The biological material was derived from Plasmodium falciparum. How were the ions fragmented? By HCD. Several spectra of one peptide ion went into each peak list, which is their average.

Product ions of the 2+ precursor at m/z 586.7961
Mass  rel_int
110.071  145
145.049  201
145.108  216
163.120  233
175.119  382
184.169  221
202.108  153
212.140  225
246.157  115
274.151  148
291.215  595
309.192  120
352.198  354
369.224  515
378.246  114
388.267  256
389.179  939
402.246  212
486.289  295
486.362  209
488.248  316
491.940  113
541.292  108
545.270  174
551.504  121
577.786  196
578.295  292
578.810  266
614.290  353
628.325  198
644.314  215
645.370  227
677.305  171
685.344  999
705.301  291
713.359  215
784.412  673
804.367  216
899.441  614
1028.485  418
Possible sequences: {"(itraq4)-EDVGC(cam)VPPR": "firm"}
Modified residues: an iTRAQ 4-plex tag on the N-terminus and carbamidomethylation on C5 | Chemical formula: C46[13C]3H81N14[15N]O16S | Explained intensity: 55% | Residues whose order the peaks leave open: none
What each peak is:
145.108  whole tag
175.119  y1
246.157  a1
274.151  b1
352.198  y3-17
369.224  y3
389.179  b2
488.248  b3
545.270  b4
577.786  precursor-18(2+)
628.325  y5
677.305  a5
685.344  y6
705.301  b5
784.412  y7
804.367  b6
899.441  y8